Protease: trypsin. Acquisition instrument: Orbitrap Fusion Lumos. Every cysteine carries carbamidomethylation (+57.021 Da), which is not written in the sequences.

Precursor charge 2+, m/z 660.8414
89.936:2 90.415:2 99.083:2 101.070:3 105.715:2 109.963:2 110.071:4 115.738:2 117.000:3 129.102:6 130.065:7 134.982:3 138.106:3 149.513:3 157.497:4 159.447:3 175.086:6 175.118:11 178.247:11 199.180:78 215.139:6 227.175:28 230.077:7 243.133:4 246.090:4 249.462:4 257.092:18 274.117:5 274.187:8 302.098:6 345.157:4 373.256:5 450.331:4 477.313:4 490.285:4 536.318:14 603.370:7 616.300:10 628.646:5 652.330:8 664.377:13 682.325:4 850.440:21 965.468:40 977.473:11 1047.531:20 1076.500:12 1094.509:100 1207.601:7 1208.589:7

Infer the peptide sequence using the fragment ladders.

The 2+ precursor at m/z 660.8414 corresponds to a neutral mass of 1319.668 Da.

y-ion series, C-terminus onward, starting at 19.018 (water plus a proton):
y1 175.118: +156.100 = R
y2 274.187: +99.069 = V
y3 373.256: +99.069 = V
y4 536.318: +163.062 = Y
y5 664.377: +128.059 = Q
y ion 850.440: +186.063 = tentatively W, or A + D, or E + G, order unknown
y ion 965.468: +115.028 = D
y ion 1094.509: +129.041 = E
y ion 1207.601: +113.092 = L/I
Mass difference, last y ion to MH+: 113.07 = L/I

These steps get as far as LLED[186.063 Da]QYVVR, leaving the gaps open. Leu and Ile weigh the same, so both are written L.

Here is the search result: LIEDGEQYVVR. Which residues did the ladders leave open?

GE weighs 186.064, for the gap of 186.063.
Peptide mass: 1319.672 Da (calculated).

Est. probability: 99%
Peak assignments: 101.070 (Q immonium), 175.118 (y1), 199.180 (a2), 215.139 (internal IE-CO), 227.175 (b2), 243.133 (internal IE), 274.187 (y2), 302.098 (internal EDG), 373.256 (y3), 536.318 (y4), 652.330 (precursor-NH3(2+)), 664.377 (y5), 850.440 (y7), 965.468 (y8), 1076.500 (y9-H2O), 1094.509 (y9), 1207.601 (y10)